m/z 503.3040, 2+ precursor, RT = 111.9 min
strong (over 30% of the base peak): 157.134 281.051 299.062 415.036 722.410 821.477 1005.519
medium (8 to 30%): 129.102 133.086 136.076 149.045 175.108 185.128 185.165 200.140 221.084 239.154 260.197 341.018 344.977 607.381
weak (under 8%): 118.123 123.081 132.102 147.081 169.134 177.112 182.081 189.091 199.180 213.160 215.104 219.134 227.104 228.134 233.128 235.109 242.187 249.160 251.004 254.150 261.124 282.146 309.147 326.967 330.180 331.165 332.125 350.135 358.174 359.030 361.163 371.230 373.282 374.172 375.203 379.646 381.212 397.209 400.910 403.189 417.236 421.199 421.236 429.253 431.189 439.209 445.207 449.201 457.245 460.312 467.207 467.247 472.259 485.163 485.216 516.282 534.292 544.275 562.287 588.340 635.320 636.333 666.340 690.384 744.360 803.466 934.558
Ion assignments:
mz,ion
132.102,y1 +L
260.197,y2 +K
373.282,y3 +L
460.312,y4 +S
607.381,y5 +F
722.410,y6 +D
821.477,y7 +V
934.558,y8 +L
185.128,b2 +AL
242.187,y2-H2O
803.466,y7-H2O
381.212,b4-H2O
157.134,a2
332.125,internal DFS-H2O
350.135,internal DFS
449.201,internal VDFS
Peptide: ALVDFSLKL
Confidence: 99%
Other possibilities: -
Modifications: none
Precursor mass error: +2.8 ppm
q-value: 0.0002
Protein's organism: Homo sapiens
Precursor neutral mass: 1004.593 Da
Stretches of unproven order: none

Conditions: organism=Homo sapiens. The sample: material: primary tumor tissue (rectum); clinical group: rectum adenocarcinoma; extract: HLA class I peptides (W6/32 immunoprecipitation). No enzymatic digestion preceded the measurement of these peptides. Spectra were acquired on Orbitrap Ascend.